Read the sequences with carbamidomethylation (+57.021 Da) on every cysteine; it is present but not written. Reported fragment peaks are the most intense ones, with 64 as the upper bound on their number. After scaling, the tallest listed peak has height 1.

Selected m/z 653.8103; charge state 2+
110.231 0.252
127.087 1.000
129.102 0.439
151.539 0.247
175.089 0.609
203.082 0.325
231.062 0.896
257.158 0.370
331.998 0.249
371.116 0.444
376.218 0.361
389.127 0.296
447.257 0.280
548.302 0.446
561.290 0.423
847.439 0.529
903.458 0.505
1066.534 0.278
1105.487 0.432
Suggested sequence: DDGTAGELTATQK
Confidence in the match: 99%
Mods: none
Elemental formula: C52H87N15O24
Calculated monoisotopic mass: 1305.6048 Da
Share of listed intensity explained: 48%
Bonds covered: 6 of 12
Species: Streptococcus pneumoniae
Precursor neutral mass: 1305.606 Da
Order taken from the database: G3-T4, G6-L8, T11-K13
Peak labels: 231.062 [b2], 847.439 [y8], 548.302 [y5], 371.116 [b4-H2O], 129.102 [y1-H2O], 257.158 [y2-H2O], 376.218 [y3], 389.127 [b4], 447.257 [y4]

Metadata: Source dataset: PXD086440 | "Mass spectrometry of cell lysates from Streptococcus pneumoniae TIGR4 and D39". Organisms in this study: Streptococcus pneumoniae TIGR4 and Streptococcus pneumoniae D39. Sample conditions: strain: D39; genotype: wild type; material: cell lysate; extract: size-exclusion fractions 4-5, >10 kDa, SDS-PAGE band. Protease: trypsin. Instrument used: Q Exactive HF.